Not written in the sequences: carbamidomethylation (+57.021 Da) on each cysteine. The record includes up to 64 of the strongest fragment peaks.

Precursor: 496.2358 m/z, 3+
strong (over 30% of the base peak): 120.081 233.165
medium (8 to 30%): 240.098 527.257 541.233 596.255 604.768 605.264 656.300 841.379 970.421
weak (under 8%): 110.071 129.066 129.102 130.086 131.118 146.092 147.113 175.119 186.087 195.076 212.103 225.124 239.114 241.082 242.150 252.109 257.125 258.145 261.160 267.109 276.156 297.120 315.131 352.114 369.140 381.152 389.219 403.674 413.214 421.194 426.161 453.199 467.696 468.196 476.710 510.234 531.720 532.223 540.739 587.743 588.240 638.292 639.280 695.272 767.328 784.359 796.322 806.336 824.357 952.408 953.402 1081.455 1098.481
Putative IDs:
#1 FLQQEGQENHEK | 99%
PTMs: none; Intensity explained: 79%; Bonds covered: 10 of 11; Protein match: endopeptidase La (lonC, A0A857DKA6); Protein positions: 8-19; Order not fixed by the main ion series: F1-L2
Labelled peaks:
- H immonium, 110.071
- F immonium, 120.081
- y1-H2O+, 129.102
- y1-NH3+, 130.086
- y1+, 147.113
- internal GQ, 186.087
- a2+, 233.165
- internal HE-CO, 239.114
- internal LQ, 242.150
- internal NH, 252.109
- internal QQ, 257.125
- y2-H2O+, 258.145
- b2+, 261.160
- internal HE, 267.109
- y2+, 276.156
- internal QEG-H2O, 297.120
- internal QEG, 315.131
- internal ENH, 381.152
- b3+, 389.219
- y3+, 413.214
- y7++, 421.194
- y8-H2O++, 476.710
- y4-NH3+, 510.234
- y4+, 527.257
- y9-H2O++, 540.739
- y9-NH3++, 541.233
- y10-H2O++, 604.768
- y10-NH3++, 605.264
- y5-H2O+, 638.292
- y5+, 656.300
- y6-NH3+, 767.328
- y6+, 784.359
- y7-NH3+, 824.357
- y7+, 841.379
- y8-H2O+, 952.408
- y8-NH3+, 953.402
- y8+, 970.421
- y9-NH3+, 1081.455
- y9+, 1098.481

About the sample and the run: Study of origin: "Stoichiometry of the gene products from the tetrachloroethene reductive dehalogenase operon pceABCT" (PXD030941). Organism of origin: Dehalobacter restrictus. Digestion of the proteins employed trypsin. The instrument in this experiment was Orbitrap Exploris 480; ions were fragmented by HCD.